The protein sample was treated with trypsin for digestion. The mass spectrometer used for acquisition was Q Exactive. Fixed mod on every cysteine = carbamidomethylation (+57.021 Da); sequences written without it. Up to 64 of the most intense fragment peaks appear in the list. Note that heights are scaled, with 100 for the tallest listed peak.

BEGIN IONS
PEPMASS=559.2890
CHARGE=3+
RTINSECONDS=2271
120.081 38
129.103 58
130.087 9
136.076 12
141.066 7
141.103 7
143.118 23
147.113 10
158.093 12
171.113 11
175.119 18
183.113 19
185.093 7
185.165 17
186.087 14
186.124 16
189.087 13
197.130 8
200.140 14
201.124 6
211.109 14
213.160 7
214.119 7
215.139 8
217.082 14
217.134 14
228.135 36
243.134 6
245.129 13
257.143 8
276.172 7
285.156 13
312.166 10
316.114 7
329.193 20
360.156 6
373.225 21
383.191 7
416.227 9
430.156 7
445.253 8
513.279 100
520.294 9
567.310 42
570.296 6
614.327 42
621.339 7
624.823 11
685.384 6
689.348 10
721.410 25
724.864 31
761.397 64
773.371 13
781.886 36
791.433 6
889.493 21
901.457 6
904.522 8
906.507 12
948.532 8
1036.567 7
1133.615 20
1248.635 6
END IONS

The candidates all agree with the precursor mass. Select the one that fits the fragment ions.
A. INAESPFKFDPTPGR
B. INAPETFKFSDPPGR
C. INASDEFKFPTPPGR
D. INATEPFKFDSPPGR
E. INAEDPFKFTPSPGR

E, INAEDPFKFTPSPGR. Matched b and y ions by option: 8 for A, 7 for B, 6 for C, 9 for D and 18 for E.

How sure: high, 99%
Ion assignments: 175.119 (y_1), 329.193 (y_3), 416.227 (y_4), 513.279 (y_5), 257.143 (y_5²⁺), 614.327 (y_6), 761.397 (y_7), 889.493 (y_8), 445.253 (y_8²⁺), 1036.567 (y_9), 1133.615 (y_10), 567.310 (y_10²⁺), 1248.635 (y_11), 624.823 (y_11²⁺), 689.348 (y_12²⁺), 724.864 (y_13²⁺), 781.886 (y_14²⁺), 228.135 (b_2), 158.093 (y_1-NH3), 312.166 (y_3-NH3), 773.371 (y_14-NH3²⁺), 211.109 (b_2-NH3), 200.140 (a_2), 185.093 (PS internal), 186.087 (NA internal), 217.134 (PF-CO internal), 245.129 (PF internal), 276.172 (FK internal), 316.114 (AED internal), 360.156 (DPF internal), 373.225 (PFK internal), 383.191 (TPSP internal), 430.156 (NAED internal), 520.294 (PFKF internal), 621.339 (PFKFT internal), 120.081 (imm. F)